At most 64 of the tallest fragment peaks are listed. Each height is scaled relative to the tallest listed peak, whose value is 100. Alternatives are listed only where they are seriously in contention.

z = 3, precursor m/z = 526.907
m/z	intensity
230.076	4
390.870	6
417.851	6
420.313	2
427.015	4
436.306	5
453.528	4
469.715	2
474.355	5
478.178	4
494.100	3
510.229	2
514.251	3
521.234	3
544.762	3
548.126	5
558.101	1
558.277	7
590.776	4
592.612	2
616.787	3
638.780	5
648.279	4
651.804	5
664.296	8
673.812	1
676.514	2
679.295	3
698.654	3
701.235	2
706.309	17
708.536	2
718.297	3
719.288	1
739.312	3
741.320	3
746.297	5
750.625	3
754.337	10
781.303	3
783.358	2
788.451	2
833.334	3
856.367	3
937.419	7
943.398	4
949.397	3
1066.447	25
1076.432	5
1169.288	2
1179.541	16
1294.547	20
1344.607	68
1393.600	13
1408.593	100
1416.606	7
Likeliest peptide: AVNDLERM[Oxidation]GDEASR [98%]
Modifications: oxidation on M8 | Theoretical neutral mass: 1577.7104 Da | Share of listed intensity explained: 59% | Bonds covered: 7 of 13
Labelled peaks:
internal ND	230.076
p-NH3+++	521.234
y11-H2O++	638.780
y13++	754.337
y7	781.303
y8	937.419
y9	1066.447
y10	1179.541
y11	1294.547
y12-CH4SO	1344.607
y12	1408.593

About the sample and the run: Enzyme: trypsin. The spectra were recorded on timsTOF Pro.